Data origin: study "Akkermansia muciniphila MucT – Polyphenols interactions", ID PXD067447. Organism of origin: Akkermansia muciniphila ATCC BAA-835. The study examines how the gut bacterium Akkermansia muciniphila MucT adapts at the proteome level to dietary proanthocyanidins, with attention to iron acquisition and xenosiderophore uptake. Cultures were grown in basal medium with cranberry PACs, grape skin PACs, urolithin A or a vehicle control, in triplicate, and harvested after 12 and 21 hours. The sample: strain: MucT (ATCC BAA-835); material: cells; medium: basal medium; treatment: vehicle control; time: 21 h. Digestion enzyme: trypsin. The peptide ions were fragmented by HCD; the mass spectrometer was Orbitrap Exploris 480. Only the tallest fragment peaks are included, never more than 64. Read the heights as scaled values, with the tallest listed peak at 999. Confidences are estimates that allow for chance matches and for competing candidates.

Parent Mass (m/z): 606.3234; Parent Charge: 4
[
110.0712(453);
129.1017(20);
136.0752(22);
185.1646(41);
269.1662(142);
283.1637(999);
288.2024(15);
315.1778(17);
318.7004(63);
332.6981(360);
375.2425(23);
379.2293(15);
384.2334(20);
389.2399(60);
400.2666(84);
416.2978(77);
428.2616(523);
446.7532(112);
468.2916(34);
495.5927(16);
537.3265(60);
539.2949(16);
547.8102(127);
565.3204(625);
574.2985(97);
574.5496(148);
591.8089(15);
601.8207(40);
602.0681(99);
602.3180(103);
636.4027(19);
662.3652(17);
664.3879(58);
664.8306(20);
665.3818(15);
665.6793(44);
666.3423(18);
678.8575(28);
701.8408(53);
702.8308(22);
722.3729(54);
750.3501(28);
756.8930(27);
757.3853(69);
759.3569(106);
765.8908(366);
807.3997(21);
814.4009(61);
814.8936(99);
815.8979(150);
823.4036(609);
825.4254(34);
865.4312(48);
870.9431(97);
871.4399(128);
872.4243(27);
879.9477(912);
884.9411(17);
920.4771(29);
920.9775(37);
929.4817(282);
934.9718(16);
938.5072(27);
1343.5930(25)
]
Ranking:
1) RGTLHVLDSSFDRIYMDRLK [0.99]
Modifications: none | Chemical formula: C106H172N32O31S | Monoisotopic mass: 2421.2587 Da | Explained intensity: 84% | Backbone bonds with an ion: 13 of 19 | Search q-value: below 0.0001 | Organism: Akkermansia muciniphila | Measured neutral mass: 2421.264 Da | Order not fixed by the main ion series: R1-T3, F11-D12, M16-D17, R18-K20
What each peak is:
[
110.0712(453) <H immonium>;
129.1017(20) <y1-H2O>;
136.0752(22) <Y immonium>;
185.1646(41) <none>;
269.1662(142) <none>;
283.1637(999) <b5²⁺>;
288.2024(15) <none>;
315.1778(17) <b3>;
318.7004(63) <none>;
332.6981(360) <b6²⁺>;
375.2425(23) <none>;
379.2293(15) <none>;
384.2334(20) <none>;
389.2399(60) <b7²⁺>;
400.2666(84) <a4>;
416.2978(77) <y3>;
428.2616(523) <b4>;
446.7532(112) <b8²⁺>;
468.2916(34) <none>;
495.5927(16) <b13³⁺>;
537.3265(60) <a5>;
539.2949(16) <y8-NH3²⁺>;
547.8102(127) <y8²⁺>;
565.3204(625) <b5>;
574.2985(97) <none>;
574.5496(148) <none>;
591.8089(15) <none>;
601.8207(40) <precursor-H2O⁴⁺>;
602.0681(99) <precursor-NH3⁴⁺>;
602.3180(103) <precursor-NH3⁴⁺ iso1>;
636.4027(19) <none>;
662.3652(17) <y5>;
664.3879(58) <b6>;
664.8306(20) <b12²⁺>;
665.3818(15) <none>;
665.6793(44) <y16³⁺>;
666.3423(18) <none>;
678.8575(28) <y10²⁺>;
701.8408(53) <none>;
702.8308(22) <none>;
722.3729(54) <y11²⁺>;
750.3501(28) <none>;
756.8930(27) <none>;
757.3853(69) <none>;
759.3569(106) <none>;
765.8908(366) <y12²⁺>;
807.3997(21) <none>;
814.4009(61) <y13-H2O²⁺>;
814.8936(99) <y13-NH3²⁺>;
815.8979(150) <none>;
823.4036(609) <y13²⁺>;
825.4254(34) <y6>;
865.4312(48) <none>;
870.9431(97) <y14-H2O²⁺>;
871.4399(128) <y14-NH3²⁺>;
872.4243(27) <none>;
879.9477(912) <y14²⁺>;
884.9411(17) <none>;
920.4771(29) <y15-H2O²⁺>;
920.9775(37) <y15-H2O²⁺ iso1>;
929.4817(282) <y15²⁺>;
934.9718(16) <none>;
938.5072(27) <y7>;
1343.5930(25) <none>
]